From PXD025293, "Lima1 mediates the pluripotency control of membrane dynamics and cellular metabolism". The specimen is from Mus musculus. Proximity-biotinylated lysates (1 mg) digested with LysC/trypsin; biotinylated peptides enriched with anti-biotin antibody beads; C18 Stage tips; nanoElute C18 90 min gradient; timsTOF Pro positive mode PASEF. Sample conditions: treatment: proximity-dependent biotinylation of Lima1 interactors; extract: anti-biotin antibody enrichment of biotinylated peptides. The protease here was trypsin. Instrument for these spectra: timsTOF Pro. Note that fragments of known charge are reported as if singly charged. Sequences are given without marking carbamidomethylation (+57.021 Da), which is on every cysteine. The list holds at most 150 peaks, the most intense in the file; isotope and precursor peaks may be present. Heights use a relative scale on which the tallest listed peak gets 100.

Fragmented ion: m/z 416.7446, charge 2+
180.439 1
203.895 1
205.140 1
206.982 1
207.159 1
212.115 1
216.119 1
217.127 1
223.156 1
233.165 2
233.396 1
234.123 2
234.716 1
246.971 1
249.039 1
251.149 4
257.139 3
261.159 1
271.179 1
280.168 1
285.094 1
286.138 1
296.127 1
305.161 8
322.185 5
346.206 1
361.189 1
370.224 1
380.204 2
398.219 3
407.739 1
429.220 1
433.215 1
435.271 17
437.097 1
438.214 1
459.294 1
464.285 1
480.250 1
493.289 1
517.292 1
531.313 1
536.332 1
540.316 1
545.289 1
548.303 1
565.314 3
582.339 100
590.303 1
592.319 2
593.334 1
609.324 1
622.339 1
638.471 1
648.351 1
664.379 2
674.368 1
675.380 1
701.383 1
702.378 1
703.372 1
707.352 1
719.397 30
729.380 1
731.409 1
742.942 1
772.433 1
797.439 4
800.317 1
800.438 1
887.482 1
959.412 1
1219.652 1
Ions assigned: 261.159 -> y2 | 398.219 -> y3 | 582.339 -> y5 | 719.397 -> y6 | 251.149 -> b2 | 322.185 -> b3 | 435.271 -> b4 | 380.204 -> y3-H2O | 493.289 -> y4-H2O | 565.314 -> y5-NH3 | 223.156 -> a2 | 407.739 -> p-H2O²⁺
Rank 1: IHAIHNK
Match confidence: 0.40
Other candidates: IAHIHNK (confidence 0.35); other (confidence 0.25)
Two adjacent residues could be the other way round.